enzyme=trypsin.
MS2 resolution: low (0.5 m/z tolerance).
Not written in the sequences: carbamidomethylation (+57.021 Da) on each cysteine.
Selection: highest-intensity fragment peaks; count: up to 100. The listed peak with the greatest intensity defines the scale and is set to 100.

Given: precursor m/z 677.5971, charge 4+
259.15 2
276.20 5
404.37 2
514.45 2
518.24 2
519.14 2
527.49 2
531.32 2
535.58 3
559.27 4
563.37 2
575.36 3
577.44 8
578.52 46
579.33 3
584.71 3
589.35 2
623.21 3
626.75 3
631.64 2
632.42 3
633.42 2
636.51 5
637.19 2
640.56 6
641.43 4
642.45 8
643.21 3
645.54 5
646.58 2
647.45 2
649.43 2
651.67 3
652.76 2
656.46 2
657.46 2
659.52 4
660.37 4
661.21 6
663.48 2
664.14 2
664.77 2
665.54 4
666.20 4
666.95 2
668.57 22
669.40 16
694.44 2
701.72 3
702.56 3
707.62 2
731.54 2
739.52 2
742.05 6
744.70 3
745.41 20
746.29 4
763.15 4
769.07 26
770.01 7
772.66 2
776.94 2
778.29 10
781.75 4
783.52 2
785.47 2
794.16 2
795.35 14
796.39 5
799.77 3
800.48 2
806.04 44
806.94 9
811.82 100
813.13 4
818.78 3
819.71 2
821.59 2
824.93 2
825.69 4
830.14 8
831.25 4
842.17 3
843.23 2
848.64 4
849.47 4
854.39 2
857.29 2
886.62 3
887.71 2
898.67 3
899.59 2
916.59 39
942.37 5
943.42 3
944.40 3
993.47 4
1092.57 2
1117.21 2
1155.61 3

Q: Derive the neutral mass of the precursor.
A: In daltons, 2706.359, from (m/z − 1.00728) × 4.

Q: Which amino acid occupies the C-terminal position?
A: R, that is, arginine.

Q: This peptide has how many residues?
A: 24 residues.

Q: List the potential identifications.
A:
  FQQAPQVLFSHRDPPQELANTGAR - high

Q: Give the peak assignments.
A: 518.24 [y5+], 589.35 [y6+ +A], 577.44 [y11++], 745.41 [y20+++], 811.82 [y22+++ +QA], 276.20 [b2+ +FQ], 778.29 [b13++]

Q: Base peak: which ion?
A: The peak at m/z 811.82 belongs to y22+++, i.e. the last 22 residues (QAPQVLFSHRDPPQELANTGAR), charge 3+.

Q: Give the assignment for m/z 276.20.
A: The peak at m/z 276.20 is the ion b2+, which here means the first 2 residues (FQ), charge 1+.

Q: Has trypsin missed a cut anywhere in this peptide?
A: 1, after R12.

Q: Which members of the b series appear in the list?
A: b2 and b13.